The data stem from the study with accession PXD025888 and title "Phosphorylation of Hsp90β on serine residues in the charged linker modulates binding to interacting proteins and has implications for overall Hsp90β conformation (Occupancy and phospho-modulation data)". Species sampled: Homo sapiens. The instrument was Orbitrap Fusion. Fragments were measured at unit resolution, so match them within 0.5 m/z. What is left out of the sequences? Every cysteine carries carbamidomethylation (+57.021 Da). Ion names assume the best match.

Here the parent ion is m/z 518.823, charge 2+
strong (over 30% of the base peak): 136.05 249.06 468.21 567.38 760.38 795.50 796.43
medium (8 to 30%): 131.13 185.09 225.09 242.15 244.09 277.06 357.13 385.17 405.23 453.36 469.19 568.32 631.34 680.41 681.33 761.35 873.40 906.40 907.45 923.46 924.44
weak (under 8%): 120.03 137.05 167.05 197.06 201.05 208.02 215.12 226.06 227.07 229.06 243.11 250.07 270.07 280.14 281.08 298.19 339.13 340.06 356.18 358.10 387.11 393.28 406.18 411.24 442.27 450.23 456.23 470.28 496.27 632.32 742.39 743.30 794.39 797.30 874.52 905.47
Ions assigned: 185.09 -> y1 | 298.19 -> y2 | 411.24 -> y3 | 468.21 -> y4 | 567.38 -> y5 | 680.41 -> y6 | 795.50 -> y7 | 923.46 -> y8 | 242.15 -> b2 | 357.13 -> b3 | 167.05 -> y1-H2O | 280.14 -> y2-H2O | 393.28 -> y3-H2O | 450.23 -> y4-H2O | 905.47 -> y8-H2O | 906.40 -> y8-NH3 | 225.09 -> b2-NH3 | 339.13 -> b3-H2O | 340.06 -> b3-NH3 | 442.27 -> a4 | 358.10 -> b3 13C | 469.19 -> y4 13C | 568.32 -> y5 13C | 681.33 -> y6 13C | 796.43 -> y7 13C | 907.45 -> y8-NH3 13C | 924.44 -> y8 13C
Best hit: IQDIVGILR(+10) (near certain, 99%)
Modifications: a heavy SILAC label on R9 | Calculated monoisotopic mass: 1035.6316 Da | Bonds covered: 8 of 8 | Organism: Homo sapiens